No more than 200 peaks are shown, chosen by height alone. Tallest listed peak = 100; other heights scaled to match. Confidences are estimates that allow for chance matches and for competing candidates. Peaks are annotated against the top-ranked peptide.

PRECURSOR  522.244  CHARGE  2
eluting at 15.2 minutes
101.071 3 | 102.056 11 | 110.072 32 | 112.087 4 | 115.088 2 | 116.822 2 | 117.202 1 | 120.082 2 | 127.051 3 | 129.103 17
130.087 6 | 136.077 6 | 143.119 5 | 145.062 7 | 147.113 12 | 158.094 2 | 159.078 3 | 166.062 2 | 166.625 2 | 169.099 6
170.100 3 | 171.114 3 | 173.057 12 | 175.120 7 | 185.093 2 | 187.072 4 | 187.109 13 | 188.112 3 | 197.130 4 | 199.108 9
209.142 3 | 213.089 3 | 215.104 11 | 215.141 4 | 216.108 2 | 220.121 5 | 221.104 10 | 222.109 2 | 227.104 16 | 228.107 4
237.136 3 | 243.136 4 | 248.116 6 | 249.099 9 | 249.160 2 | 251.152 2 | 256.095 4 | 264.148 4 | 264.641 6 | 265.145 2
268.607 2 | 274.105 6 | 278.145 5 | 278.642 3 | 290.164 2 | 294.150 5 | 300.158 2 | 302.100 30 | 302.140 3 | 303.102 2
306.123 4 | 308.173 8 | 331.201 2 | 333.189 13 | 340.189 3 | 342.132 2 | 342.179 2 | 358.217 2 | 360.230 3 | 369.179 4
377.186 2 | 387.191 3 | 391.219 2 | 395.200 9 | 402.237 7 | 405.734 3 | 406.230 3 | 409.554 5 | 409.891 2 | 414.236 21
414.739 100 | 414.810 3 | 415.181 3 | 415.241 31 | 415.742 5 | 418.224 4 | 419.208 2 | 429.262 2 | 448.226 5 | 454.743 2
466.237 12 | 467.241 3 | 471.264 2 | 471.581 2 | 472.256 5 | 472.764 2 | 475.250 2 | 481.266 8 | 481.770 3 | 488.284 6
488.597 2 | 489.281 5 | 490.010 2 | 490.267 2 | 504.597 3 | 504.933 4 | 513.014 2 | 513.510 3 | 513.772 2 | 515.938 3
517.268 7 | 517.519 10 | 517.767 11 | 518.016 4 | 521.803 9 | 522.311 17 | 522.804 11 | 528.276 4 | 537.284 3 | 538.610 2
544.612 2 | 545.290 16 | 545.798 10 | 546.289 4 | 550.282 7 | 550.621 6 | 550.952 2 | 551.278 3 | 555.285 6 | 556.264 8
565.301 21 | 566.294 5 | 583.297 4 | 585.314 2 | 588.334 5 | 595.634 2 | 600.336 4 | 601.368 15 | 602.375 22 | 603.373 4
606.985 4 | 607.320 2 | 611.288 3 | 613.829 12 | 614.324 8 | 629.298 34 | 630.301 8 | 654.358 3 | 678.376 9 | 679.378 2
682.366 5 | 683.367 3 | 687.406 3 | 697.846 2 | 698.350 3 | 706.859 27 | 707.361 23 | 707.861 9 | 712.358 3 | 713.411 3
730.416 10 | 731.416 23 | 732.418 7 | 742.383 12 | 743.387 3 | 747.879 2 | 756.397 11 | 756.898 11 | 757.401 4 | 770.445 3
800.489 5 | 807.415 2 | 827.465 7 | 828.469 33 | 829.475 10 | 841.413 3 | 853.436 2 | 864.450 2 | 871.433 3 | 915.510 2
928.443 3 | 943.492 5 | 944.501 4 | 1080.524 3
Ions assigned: imm E 102.056, y1-H2O 129.103, y1-NH3 130.087, imm Y 136.077, a2 145.062, y1 147.113, b2 173.057, a3 274.105, y2 294.150, b3 302.100, b3 iso1 303.102, y3-CH4SO 331.201, y3-H2O 377.186, a4 387.191, y3 395.200, y4-CH4SO 402.237, b4 415.181, y4-H2O 448.226, y4 466.237, y4 iso1 467.241, y5-CH4SO 565.301, y5-H2O 611.288, y5 629.298, y5 iso1 630.301, y6 742.383, y6 iso1 743.387, y8-CH4SO 864.450, y7 871.433, y8 928.443
Call: N(+0.98)GEIYATM(+15.99)K
Certainty: very high, 99%
Elemental formula: C44H70N10O17S | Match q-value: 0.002 | Source protein: sulfate adenylyltransferase (sat, A0A4P6HMC6) | Position in protein: 108-116

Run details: Proteins were cut into peptides with trypsin. Setup: Orbitrap Exploris 480, HCD.